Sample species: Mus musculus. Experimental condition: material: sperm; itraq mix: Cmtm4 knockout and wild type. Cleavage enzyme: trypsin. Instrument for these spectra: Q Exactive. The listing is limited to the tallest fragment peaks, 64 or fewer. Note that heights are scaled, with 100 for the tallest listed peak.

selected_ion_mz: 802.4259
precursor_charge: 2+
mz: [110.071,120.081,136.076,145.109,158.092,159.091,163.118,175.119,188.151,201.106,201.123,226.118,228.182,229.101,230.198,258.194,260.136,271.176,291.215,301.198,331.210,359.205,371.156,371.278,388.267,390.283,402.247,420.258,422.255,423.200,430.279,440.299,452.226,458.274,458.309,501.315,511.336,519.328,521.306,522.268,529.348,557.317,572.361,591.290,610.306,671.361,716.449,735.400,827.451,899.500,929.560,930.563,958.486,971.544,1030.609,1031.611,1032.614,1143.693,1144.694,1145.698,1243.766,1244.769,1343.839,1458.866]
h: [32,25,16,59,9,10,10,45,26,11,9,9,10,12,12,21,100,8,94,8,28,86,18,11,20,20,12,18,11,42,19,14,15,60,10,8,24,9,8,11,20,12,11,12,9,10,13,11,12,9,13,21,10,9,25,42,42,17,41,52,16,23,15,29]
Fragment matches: 291.215: y1 | 390.283: y2 | 519.328: y3 | 735.400: y5 | 423.200: b2 | 522.268: b3 | 501.315: y3-H2O | 591.290: b4-H2O | 120.081: immonium F | 136.076: immonium Y | 145.109: intact tag
Plausible peptides: {"[+144.1021]-YDVSFITDEVK[+144.1021]": 0.99}
Matched intensity: 21%
Cleavages seen: 6 of 10
Neutral mass: 1602.837 Da
Order not shown by the fragments: Y1-D2, S4-I6, T7-D8